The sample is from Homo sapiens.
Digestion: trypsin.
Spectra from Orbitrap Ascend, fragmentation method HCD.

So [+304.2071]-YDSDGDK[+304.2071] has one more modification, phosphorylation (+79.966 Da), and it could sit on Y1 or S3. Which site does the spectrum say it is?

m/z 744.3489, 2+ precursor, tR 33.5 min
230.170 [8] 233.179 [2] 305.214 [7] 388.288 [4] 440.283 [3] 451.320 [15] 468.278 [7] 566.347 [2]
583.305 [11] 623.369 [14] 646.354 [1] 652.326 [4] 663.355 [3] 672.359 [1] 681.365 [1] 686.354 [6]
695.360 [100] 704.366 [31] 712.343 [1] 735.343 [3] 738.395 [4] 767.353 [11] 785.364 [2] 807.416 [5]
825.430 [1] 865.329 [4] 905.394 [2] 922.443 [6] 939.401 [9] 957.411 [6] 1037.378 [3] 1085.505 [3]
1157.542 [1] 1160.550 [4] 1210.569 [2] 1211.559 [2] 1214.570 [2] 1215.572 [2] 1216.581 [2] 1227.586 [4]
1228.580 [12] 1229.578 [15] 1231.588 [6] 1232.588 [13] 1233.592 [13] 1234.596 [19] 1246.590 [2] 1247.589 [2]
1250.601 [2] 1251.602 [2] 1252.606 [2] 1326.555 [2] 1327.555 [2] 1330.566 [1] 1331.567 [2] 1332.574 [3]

The modified site is S3, giving [+304.2071]-YDS[+79.9663]DGDK[+304.2071]. It is S3, and not Y1, that fits b1 at 468.278, b2 at 583.305 and y5 at 905.394.

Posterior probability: 99%
Assignments:
* 305.214 = intact tag
* 440.283 = a1
* 451.320 = y1
* 468.278 = b1
* 566.347 = y2
* 583.305 = b2
* 623.369 = y3
* 652.326 = b3-H3PO4
* 695.360 = parent-H3PO4++
* 735.343 = parent-H2O++
* 738.395 = y4
* 767.353 = b4-H3PO4
* 807.416 = y5-H3PO4
* 865.329 = b4
* 905.394 = y5
* 922.443 = y6-H3PO4
* 939.401 = b6-H3PO4
* 1037.378 = b6